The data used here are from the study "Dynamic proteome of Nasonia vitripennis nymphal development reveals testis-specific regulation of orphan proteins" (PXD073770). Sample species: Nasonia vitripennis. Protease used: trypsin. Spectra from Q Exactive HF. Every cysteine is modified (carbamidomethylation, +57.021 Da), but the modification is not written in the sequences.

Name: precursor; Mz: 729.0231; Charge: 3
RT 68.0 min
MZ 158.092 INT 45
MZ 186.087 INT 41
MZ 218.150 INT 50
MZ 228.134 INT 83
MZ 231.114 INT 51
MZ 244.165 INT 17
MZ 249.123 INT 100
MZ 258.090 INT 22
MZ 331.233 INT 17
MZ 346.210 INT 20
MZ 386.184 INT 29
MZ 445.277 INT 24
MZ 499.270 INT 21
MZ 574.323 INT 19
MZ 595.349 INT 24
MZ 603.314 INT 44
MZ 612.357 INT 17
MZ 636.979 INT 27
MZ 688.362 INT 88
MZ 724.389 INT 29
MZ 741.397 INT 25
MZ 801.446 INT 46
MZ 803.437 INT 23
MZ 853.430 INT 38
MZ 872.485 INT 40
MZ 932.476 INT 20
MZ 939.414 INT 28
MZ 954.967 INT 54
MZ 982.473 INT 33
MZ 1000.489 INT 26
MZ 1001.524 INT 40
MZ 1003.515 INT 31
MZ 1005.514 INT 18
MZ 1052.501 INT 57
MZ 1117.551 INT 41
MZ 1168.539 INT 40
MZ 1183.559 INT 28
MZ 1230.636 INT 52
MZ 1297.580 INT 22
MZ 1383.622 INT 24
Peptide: EFPCKLLEGEEEETYLAK
Assignment confidence: good
Molecular formula: C97H149N21O34S
Monoisotopic mass: 2184.0297 Da
Error: +8.1 ppm
Backbone bonds with an ion: 9 of 17
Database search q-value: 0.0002
From protein: La protein homolog (100121050, A0A7M7IYU5)
Annotation: 218.150: y2, 249.123: a2, 331.233: y3, 386.184: internal PCK, 499.270: internal PCKL, 595.349: y5, 612.357: internal PCKLL, 636.979: y16+++, 724.389: y6, 741.397: internal PCKLLE, 853.430: y7, 954.967: y16++, 982.473: y8, 1000.489: b8-NH3, 1168.539: y10, 1297.580: y11
Probable second peptide in the scan: NATAVTHEDLMEAINEVQAK, charge 3, m/z 728.69; its peaks: 186.087: b2, 346.210: y3, 445.277: y4, 574.323: y5, 688.362: y6, 801.446: y7, 872.485: y8, 939.414: b9, 1001.524: y9, 1052.501: b10, 1383.622: b13